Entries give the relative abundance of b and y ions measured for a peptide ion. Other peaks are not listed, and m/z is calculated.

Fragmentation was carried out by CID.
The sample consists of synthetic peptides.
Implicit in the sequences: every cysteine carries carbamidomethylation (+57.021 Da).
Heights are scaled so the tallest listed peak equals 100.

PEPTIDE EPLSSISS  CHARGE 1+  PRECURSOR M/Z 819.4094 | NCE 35
340.187/4.2 "b3"
393.198/4.2 "y4"
427.219/6.2 "b4"
480.230/14.6 "y5"
514.251/10.4 "b5"
593.314/6.2 "y6"
627.335/100.0 "b6"
714.367/43.8 "b7"

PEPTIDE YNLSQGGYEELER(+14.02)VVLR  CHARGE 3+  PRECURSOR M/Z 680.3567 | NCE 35
278.114/37.0 "b2"
328.732/2.0 "y5++"
391.198/13.0 "b3"
449.795/2.0 "y7++"
478.230/5.0 "b4"
514.317/3.0 "y8++"
578.838/4.0 "y9++"
606.288/7.0 "b5"
660.370/3.0 "y10++"
663.310/9.0 "b6"
688.880/9.0 "y11++"
717.391/61.0 "y12++"
781.420/37.0 "y13++"
824.936/100.0 "y14++"
881.478/95.0 "y15++"
938.500/21.0 "y16++"

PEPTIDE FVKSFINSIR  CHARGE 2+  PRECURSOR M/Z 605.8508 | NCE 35
175.119/2.0 "y1"
247.144/4.0 "b2"
288.203/2.0 "y2"
305.173/1.0 "b5++"
375.239/7.0 "b3"
462.271/10.0 "b4"
482.782/100.0 "y8++"
489.278/9.0 "y4"
518.795/2.0 "b9++"
532.317/11.0 "y9++"
602.362/3.0 "y5"
722.424/5.0 "b6"
749.430/27.0 "y6"
836.462/83.0 "y7"
923.499/2.0 "b8"
964.557/23.0 "y8"
1036.583/2.0 "b9"
1063.626/3.0 "y9"

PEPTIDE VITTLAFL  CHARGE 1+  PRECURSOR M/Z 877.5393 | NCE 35
415.255/6.0 "b4"
463.292/2.4 "y4"
528.339/19.3 "b5"
564.339/7.2 "y5"
599.376/63.9 "b6"
665.387/10.8 "y6"
746.445/100.0 "b7"
778.471/2.4 "y7"

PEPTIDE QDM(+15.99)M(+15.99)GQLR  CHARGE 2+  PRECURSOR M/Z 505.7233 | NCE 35
175.119/18.0 "y1"
244.093/6.0 "b2"
288.203/73.0 "y2"
310.663/5.0 "y5++"
384.181/6.0 "y6++"
391.128/6.0 "b3"
416.262/14.0 "y3"
441.694/30.0 "y7++"
473.283/100.0 "y4"
538.164/6.0 "b4"
595.185/6.0 "b5"
620.318/11.0 "y5"
723.244/5.0 "b6"
767.354/9.0 "y6"
836.328/7.0 "b7"
882.381/9.0 "y7"

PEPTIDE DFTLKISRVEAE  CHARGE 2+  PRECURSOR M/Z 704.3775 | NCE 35
219.098/4.0 "y2"
263.103/10.0 "b2"
345.674/39.0 "y6++"
348.140/2.0 "y3"
364.150/24.0 "b3"
447.209/4.0 "y4"
466.264/12.0 "y8++"
477.234/7.0 "b4"
481.277/8.0 "b8++"
522.806/17.0 "y9++"
530.811/8.0 "b9++"
573.330/26.0 "y10++"
595.332/61.0 "b10++"
603.310/18.0 "y5"
605.329/5.0 "b5"
630.851/43.0 "b11++"
646.864/83.0 "y11++"
690.342/50.0 "y6"
718.413/15.0 "b6"
803.426/100.0 "y7"
805.445/8.0 "b7"
931.521/66.0 "y8"
961.547/12.0 "b8"
1044.605/15.0 "y9"
1060.615/13.0 "b9"
1145.652/6.0 "y10"
1189.658/8.0 "b10"
1260.695/4.0 "b11"

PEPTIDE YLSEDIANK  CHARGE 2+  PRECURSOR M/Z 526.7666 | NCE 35
261.156/2.0 "y2"
277.155/27.0 "b2"
332.193/3.0 "y3"
364.187/3.0 "b3"
445.277/2.0 "y4"
493.229/1.0 "b4"
560.304/4.0 "y5"
608.256/2.0 "b5"
689.346/5.0 "y6"
721.340/2.0 "b6"
776.378/100.0 "y7"
792.377/1.0 "b7"
889.463/3.0 "y8"
906.420/1.0 "b8"

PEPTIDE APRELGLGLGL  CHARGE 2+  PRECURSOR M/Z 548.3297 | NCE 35
189.123/15.0 "y2"
302.207/8.0 "y3"
325.198/3.0 "b3"
359.229/15.0 "y4"
369.219/2.0 "b7++"
397.730/13.0 "b8++"
454.241/100.0 "b4"
472.313/6.0 "y5"
482.782/52.0 "b10++"
512.811/4.0 "y10++"
529.334/9.0 "y6"
567.325/18.0 "b5"
624.346/12.0 "b6"
642.419/3.0 "y7"
737.430/57.0 "b7"
771.461/2.0 "y8"
794.452/43.0 "b8"
907.536/41.0 "b9"
927.562/1.0 "y9"
964.557/9.0 "b10"

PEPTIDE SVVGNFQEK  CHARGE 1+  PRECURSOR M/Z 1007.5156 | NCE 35
404.214/10.0 "y3"
457.241/3.0 "b5"
551.282/34.0 "y4"
604.309/11.0 "b6"
665.325/14.0 "y5"
722.347/81.0 "y6"
732.367/4.0 "b7"
821.415/100.0 "y7"
861.410/13.0 "b8"
920.484/3.0 "y8"

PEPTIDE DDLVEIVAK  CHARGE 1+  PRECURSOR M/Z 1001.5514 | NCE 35
317.218/6.0 "y3"
344.145/14.0 "b3"
430.302/21.0 "y4"
443.214/28.0 "b4"
559.345/17.0 "y5"
572.256/65.0 "b5"
658.413/6.0 "y6"
685.340/100.0 "b6"
771.497/62.0 "y7"
784.409/58.0 "b7"
855.446/44.0 "b8"
886.524/34.0 "y8"

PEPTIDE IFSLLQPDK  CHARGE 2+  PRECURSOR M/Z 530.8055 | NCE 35
261.160/24.0 "b2"
262.140/4.0 "y2"
348.192/6.0 "b3"
357.213/3.0 "y6++"
359.193/24.0 "y3"
400.729/2.0 "y7++"
461.276/5.0 "b4"
474.263/6.0 "y8++"
487.251/18.0 "y4"
574.360/11.0 "b5"
600.335/17.0 "y5"
702.419/16.0 "b6"
713.419/10.0 "y6"
800.451/100.0 "y7"
914.498/3.0 "b8"
947.520/6.0 "y8"

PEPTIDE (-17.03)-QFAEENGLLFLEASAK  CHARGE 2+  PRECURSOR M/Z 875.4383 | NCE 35
259.108/2.0 "b2"
305.182/10.0 "y3"
330.145/10.0 "b3"
376.219/18.0 "y4"
459.187/10.0 "b4"
496.295/2.0 "y9++"
505.262/33.0 "y5"
524.805/1.0 "y10++"
581.827/1.0 "y11++"
588.230/10.0 "b5"
618.346/61.0 "y6"
646.348/4.0 "y12++"
702.273/13.0 "b6"
710.870/11.0 "y13++"
746.388/15.0 "y14++"
759.294/82.0 "b7"
765.414/100.0 "y7"
819.922/5.0 "y15++"
878.498/4.0 "y8"
985.463/64.0 "b9"
991.582/13.0 "y9"
1048.604/39.0 "y10"
1132.531/45.0 "b10"
1162.647/39.0 "y11"
1245.615/21.0 "b11"
1291.689/20.0 "y12"
1374.658/11.0 "b12"
1445.695/14.0 "b13"
1532.727/4.0 "b14"
1603.764/5.0 "b15"

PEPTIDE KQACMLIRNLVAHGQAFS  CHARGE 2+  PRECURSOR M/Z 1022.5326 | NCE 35
465.246/3.0 "y9++"
488.229/2.0 "b4"
509.235/1.0 "y5"
619.269/1.0 "b5"
646.294/15.0 "y6"
664.370/3.0 "b11++"
699.889/2.0 "b12++"
713.402/2.0 "y13++"
717.331/16.0 "y7"
732.353/3.0 "b6"
768.419/26.0 "b13++"
796.929/4.0 "b14++"
816.400/7.0 "y8"
845.437/5.0 "b7"
860.958/22.0 "b15++"
894.456/6.0 "y16++"
896.477/18.0 "b16++"
929.484/3.0 "y9"
958.485/18.0 "y17++"
970.011/100.0 "b17++"
1001.538/5.0 "b8"
1043.527/3.0 "y10"
1115.581/3.0 "b9"
1199.628/6.0 "y11"
1228.665/7.0 "b10"
1312.712/4.0 "y12"
1327.734/31.0 "b11"
1398.771/24.0 "b12"
1535.830/8.0 "b13"
1556.837/2.0 "y14"
1592.851/2.0 "b14"